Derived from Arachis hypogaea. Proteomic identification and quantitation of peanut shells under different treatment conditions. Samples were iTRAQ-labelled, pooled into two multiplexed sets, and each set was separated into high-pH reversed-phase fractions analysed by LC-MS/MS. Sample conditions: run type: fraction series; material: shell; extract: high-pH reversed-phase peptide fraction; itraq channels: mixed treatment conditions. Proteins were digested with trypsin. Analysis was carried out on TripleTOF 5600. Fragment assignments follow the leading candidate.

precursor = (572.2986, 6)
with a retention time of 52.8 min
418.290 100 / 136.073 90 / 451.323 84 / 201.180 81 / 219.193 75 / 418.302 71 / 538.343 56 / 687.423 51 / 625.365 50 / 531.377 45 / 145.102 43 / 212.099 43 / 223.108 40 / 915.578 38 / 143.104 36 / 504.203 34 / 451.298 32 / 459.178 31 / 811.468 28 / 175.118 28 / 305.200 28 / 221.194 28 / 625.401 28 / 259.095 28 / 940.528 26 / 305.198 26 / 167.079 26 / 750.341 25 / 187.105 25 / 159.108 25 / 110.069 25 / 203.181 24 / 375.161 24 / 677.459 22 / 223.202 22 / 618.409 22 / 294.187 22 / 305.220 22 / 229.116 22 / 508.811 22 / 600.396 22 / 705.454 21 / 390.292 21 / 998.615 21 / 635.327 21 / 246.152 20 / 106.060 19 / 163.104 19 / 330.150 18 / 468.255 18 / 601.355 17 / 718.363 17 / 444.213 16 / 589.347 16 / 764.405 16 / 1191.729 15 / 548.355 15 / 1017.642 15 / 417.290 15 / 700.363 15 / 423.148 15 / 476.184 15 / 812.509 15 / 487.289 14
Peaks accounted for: 136.073 immonium Y, 451.323 y1, 418.302 b1, 538.343 y2, 687.423 b4-H2O, 625.365 y3, 531.377 b2, 915.578 b6, 504.203 internal PNYE, 811.468 y5, 940.528 y6, 375.161 internal PNY, 618.409 b3, 600.396 b3-H2O, 705.454 b4, 390.292 a1, 998.615 b7-H2O, 423.148 internal SYGD
Matches:
1. [iTRAQ8plex]-LISSPLTMASYGDVIYVPNYESVSSK[iTRAQ8plex] (0.90)
Mods: an iTRAQ 8-plex tag on the N-terminus and an iTRAQ 8-plex tag on K26
Molecular formula: C141[13C]14H246N34[15N]2O48S
Error: -16.5 ppm
Cleavages seen: 10 of 25